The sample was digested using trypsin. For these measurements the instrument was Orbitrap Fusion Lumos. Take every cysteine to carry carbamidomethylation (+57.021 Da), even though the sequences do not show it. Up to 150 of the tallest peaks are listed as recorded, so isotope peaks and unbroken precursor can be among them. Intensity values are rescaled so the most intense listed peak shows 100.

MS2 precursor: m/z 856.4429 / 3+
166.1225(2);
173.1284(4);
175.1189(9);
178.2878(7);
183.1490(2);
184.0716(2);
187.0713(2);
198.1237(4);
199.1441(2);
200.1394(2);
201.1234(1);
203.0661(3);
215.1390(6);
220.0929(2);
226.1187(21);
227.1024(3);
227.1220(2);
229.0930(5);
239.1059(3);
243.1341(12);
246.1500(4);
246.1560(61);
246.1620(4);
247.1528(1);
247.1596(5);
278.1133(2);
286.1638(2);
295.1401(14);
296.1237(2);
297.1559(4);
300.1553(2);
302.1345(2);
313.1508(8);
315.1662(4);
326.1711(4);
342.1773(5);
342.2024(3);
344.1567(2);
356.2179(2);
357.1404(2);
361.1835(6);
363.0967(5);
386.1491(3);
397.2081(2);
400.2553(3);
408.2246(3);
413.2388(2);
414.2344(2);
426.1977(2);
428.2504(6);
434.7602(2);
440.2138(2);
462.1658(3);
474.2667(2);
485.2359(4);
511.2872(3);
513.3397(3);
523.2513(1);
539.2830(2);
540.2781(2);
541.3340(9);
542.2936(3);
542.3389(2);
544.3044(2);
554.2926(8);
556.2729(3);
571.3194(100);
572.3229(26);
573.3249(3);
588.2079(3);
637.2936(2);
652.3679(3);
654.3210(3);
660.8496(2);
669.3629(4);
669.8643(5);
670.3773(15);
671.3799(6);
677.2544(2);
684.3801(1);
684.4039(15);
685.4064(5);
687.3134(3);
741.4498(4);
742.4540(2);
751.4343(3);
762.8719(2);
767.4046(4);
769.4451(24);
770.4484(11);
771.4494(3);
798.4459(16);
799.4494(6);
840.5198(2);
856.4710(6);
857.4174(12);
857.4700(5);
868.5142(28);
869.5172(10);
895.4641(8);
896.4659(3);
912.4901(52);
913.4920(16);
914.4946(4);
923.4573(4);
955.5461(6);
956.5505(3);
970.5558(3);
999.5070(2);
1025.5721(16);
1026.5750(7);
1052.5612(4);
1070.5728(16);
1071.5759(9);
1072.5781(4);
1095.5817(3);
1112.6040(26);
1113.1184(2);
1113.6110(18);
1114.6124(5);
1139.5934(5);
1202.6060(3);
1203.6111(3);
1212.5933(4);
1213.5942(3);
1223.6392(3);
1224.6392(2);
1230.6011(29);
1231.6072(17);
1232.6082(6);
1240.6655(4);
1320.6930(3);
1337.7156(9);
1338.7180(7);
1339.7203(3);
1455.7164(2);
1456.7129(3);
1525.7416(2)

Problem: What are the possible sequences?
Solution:
1) KGEILEVVSDCPQSINNIPLDAR | firm

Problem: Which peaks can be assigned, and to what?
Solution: 571.3194 -> y(5), 246.1560 -> y(2), 912.4901 -> y(8), 1230.6011 -> b(11), 868.5142 -> b(8), 1112.6040 -> y(10), 572.3229 -> y(5) 13C, 769.4451 -> b(7), 226.1187 -> int(PQ), 1113.6110 -> y(10) 13C, 1231.6072 -> b(11) 13C, 913.4920 -> y(8) 13C, 1070.5728 -> b(10), 798.4459 -> y(7), 1025.5721 -> y(9), 684.4039 -> y(6), 670.3773 -> b(6), 295.1401 -> int(PQS-H2O), 243.1341 -> int(EI), 770.4484 -> b(7) 13C, 869.5172 -> b(8) 13C, 1337.7156 -> y(12), 1071.5759 -> b(10) 13C, 541.3340 -> b(5), 175.1189 -> y(1), 554.2926 -> y(5)-NH3, 313.1508 -> int(PQS), 895.4641 -> y(8)-NH3, 1338.7180 -> y(12) 13C, 1026.5750 -> y(9) 13C, 361.1835 -> y(3), 799.4494 -> y(7) 13C, 955.5461 -> b(9), 1232.6082 -> b(11) 13C2, 428.2504 -> b(4), 671.3799 -> b(6) 13C, 215.1390 -> int(EI-CO), 1114.6124 -> y(10) 13C2, 342.1773 -> int(INN), 363.0967 -> int(SDC), 669.8643 -> y(12)++ 13C, 247.1596 -> y(2) 13C, 229.0930 -> int(NN), 685.4064 -> y(6) 13C, 326.1711 -> int(PLD), 741.4498 -> a(7), 173.1284 -> int(SI-CO), 914.4946 -> y(8) 13C2, 315.1662 -> b(3), 669.3629 -> y(12)++, 297.1559 -> b(3)-H2O, 198.1237 -> int(PQ-CO), 1212.5933 -> b(11)-H2O, 1240.6655 -> y(11), 1072.5781 -> b(10) 13C2, 1052.5612 -> b(10)-H2O, 1320.6930 -> y(12)-NH3, 513.3397 -> a(5), 386.1491 -> int(CPQ), 342.2024 -> int(LEV), 400.2553 -> a(4), 573.3249 -> y(5) 13C2, 1339.7203 -> y(12) 13C2, 1095.5817 -> y(10)-NH3, 751.4343 -> b(7)-H2O, 1202.6060 -> a(11), 462.1658 -> int(VSDC), 654.3210 -> int(PQSINN), 1213.5942 -> b(11)-H2O 13C, 896.4659 -> y(8)-NH3 13C, 203.0661 -> int(SD), 1203.6111 -> a(11) 13C, 956.5505 -> b(9) 13C, 652.3679 -> b(6)-H2O, 1456.7129 -> b(13) 13C, 1223.6392 -> y(11)-NH3, 771.4494 -> b(7) 13C2, 840.5198 -> a(8), 742.4540 -> a(7) 13C, 474.2667 -> y(4), 542.3389 -> b(5) 13C, 660.8496 -> y(12)-NH3++, 1455.7164 -> b(13), 397.2081 -> int(PLDA), 344.1567 -> y(3)-NH3, 762.8719 -> b(14)-H2O++, 302.1345 -> int(VSD), 356.2179 -> int(EIL), 1224.6392 -> y(11)-NH3 13C, 300.1553 -> int(GEI), 227.1220 -> int(PQ) 13C, 540.2781 -> int(PQSIN), 286.1638 -> y(5)++, 434.7602 -> b(8)++, 199.1441 -> int(VV), 187.0713 -> int(GE), 413.2388 -> int(GEIL), 201.1234 -> int(SI)

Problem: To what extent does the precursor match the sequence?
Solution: A theoretical m/z of 856.4426 puts the error at +0.3 ppm.

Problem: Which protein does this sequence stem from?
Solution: Putative sulfur carrier protein YedF (yedF, P0AA33), residues 33 to 55.

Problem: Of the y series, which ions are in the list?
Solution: y1, y2, y3, y4, y5, y6, y7, y8, y9, y10, y11 and y12.